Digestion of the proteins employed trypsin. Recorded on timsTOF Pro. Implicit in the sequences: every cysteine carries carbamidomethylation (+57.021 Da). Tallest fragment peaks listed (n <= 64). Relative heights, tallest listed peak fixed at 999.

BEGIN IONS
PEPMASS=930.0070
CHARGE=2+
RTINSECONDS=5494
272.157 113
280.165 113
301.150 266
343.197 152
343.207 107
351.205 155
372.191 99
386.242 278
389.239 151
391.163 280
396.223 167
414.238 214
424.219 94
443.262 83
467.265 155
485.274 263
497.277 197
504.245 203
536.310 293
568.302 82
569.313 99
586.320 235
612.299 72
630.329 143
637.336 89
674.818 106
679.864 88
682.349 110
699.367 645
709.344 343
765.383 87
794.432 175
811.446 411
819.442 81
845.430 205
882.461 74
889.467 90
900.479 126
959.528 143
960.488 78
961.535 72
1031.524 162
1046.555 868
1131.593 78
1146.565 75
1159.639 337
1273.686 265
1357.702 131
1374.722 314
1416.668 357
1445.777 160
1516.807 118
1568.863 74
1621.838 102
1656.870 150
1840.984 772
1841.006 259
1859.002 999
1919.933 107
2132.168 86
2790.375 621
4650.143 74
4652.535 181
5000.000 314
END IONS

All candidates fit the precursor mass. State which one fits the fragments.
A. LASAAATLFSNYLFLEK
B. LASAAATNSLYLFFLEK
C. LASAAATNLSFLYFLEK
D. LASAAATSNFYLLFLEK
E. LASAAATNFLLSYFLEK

Best fit: C
Ion matches (b and y): 13 for A, 16 for B, 18 for C, 13 for D and 15 for E.

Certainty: confident, 99%
Peak labels: 272.157 b3, 301.150 internal ASAA, 343.197 b4, 386.242 a5, 389.239 y3, 396.223 b5-18, 414.238 b5, 467.265 b6-18, 485.274 b6, 536.310 y4, 568.302 b7-18, 586.320 b7, 637.336 y10^2, 682.349 b8-18, 699.367 y5, 794.432 y14^2, 882.461 b10-18, 900.479 b10, 959.528 y7, 1046.555 y8, 1159.639 y9, 1273.686 y10, 1357.702 y11-17, 1374.722 y11, 1445.777 y12, 1516.807 y13, 1656.870 y15-18, 1859.002 prec